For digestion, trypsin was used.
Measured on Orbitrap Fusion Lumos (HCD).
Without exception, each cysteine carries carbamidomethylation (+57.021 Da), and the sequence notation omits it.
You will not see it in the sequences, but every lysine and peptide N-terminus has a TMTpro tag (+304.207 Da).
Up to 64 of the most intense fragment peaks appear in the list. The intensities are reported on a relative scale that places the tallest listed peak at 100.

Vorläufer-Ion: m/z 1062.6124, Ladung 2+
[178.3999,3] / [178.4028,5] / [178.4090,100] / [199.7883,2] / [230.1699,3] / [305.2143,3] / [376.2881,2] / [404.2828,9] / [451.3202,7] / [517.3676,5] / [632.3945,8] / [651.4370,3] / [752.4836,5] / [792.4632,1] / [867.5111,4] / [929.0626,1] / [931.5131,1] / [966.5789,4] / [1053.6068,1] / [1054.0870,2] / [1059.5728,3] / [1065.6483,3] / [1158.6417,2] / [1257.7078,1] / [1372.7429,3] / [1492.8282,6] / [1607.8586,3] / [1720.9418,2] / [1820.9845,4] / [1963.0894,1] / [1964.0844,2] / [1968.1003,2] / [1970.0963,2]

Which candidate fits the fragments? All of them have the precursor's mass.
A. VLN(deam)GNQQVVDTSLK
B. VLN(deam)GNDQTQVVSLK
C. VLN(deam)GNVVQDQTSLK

A; VLN(deam)GNQQVVDTSLK. Matched b and y fragment ions: 17 for A, 8 for B and 10 for C.

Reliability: confident
Ion assignments: [(305.2143, "cleaved tag"), (376.2881, "a1"), (404.2828, "b1"), (451.3202, "y1"), (517.3676, "b2"), (632.3945, "b3"), (651.4370, "y3"), (752.4836, "y4"), (867.5111, "y5"), (931.5131, "b6"), (966.5789, "y6"), (1053.6068, "prec-H2O 2+"), (1059.5728, "b7"), (1065.6483, "y7"), (1158.6417, "b8"), (1257.7078, "b9"), (1372.7429, "b10"), (1492.8282, "y11"), (1607.8586, "y12"), (1720.9418, "y13")]